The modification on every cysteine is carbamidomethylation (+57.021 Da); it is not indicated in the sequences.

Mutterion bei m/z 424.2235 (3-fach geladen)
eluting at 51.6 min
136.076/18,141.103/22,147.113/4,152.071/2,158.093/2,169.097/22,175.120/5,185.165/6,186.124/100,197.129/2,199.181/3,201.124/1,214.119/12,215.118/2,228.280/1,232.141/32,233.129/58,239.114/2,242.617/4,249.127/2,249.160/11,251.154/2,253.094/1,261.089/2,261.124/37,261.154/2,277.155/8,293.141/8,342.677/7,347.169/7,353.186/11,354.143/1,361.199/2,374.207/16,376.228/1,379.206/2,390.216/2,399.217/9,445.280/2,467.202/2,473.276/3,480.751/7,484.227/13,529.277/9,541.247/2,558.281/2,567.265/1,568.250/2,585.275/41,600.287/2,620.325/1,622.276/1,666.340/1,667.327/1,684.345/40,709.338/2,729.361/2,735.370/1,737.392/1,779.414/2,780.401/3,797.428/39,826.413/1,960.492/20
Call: NVPYLVTHDGR [firm, 99%]
Modified residues: none; Chemical formula: C56H87N17O17; Calculated monoisotopic mass: 1269.6466 Da; Precursor error: +1.6 ppm; From protein: Small ribosomal subunit protein eS4 (RpS4, Q5UAP0); Measured neutral mass: 1269.649 Da
Fragment annotation:
136.076 → imm(Y)
158.093 → y1-NH3
175.120 → y1
186.124 → a2
197.129 → int VP
201.124 → int VT
214.119 → b2
232.141 → y2
233.129 → int PY-CO
239.114 → int TH
242.617 → y4^2
249.160 → int YL-CO
253.094 → int HD
261.124 → int PY
277.155 → int YL
293.141 → y5^2
342.677 → y6^2
347.169 → y3
353.186 → y9^3
354.143 → int THD
374.207 → int PYL
390.216 → y7-H2O^2
399.217 → y7^2
467.202 → y4-NH3
473.276 → int VPYL
480.751 → y8^2
484.227 → y4
529.277 → y9^2
567.265 → y5-H2O
568.250 → y5-NH3
585.275 → y5
666.340 → y6-H2O
684.345 → y6
779.414 → y7-H2O
780.401 → y7-NH3
797.428 → y7
960.492 → y8

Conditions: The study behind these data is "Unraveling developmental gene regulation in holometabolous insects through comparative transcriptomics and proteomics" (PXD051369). The sample analysed here came from Bombyx mori. Experimental condition: material: whole animal; time: pupa, day 3 post-pupation; stage: pupa. The digest was prepared with trypsin. Instrument used: Orbitrap Exploris 480. Fragmentation used: HCD.